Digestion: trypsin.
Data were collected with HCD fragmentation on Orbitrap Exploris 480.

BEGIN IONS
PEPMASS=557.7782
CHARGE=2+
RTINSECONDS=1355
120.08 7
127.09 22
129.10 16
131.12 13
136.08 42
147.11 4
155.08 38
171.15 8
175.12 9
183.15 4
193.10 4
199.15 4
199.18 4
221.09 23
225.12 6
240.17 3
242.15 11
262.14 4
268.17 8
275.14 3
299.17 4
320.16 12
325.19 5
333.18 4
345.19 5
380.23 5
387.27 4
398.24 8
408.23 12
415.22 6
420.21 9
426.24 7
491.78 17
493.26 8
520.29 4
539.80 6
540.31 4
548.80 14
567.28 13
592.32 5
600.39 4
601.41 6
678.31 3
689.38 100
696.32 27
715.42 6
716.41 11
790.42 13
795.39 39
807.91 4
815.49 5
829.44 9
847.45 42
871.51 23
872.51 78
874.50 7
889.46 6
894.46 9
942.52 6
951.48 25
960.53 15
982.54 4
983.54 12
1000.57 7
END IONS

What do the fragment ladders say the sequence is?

With a charge of 2+, the precursor at m/z 557.7782 amounts to 1113.542 Da as a neutral molecule.

From the C-terminus, the y series, with water plus one proton (19.018) as its origin:
y1 147.11: +128.09 = K
y2 262.14: +115.03 = D
y3 333.18: +71.04 = A
y4 420.21: +87.03 = S
y5 567.28: +147.07 = F
y6 696.32: +129.04 = E
y7 795.39: +99.07 = V
y8 894.46: +99.07 = V
y9 951.48: +57.02 = G
Between the last y ion and the whole peptide (MH+): 163.07 = Y

b series, reading in from the N-terminus, initial value a proton (1.007):
b2 221.09: +220.08 = possibly G + Y (order not shown)
b3 320.16: +99.07 = V

Matched peptide: YGVVEFSADK. Calculated mass: 1113.534 Da.

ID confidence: 0.99
Explained peaks:
120.08,F immonium
129.10,y_1-H2O
136.08,Y immonium
147.11,y_1
193.10,a_2
221.09,b_2
262.14,y_2
275.14,y_5-H2O^2+
320.16,b_3
333.18,y_3
420.21,y_4
567.28,y_5
678.31,y_6-H2O
696.32,y_6
795.39,y_7
894.46,y_8
951.48,y_9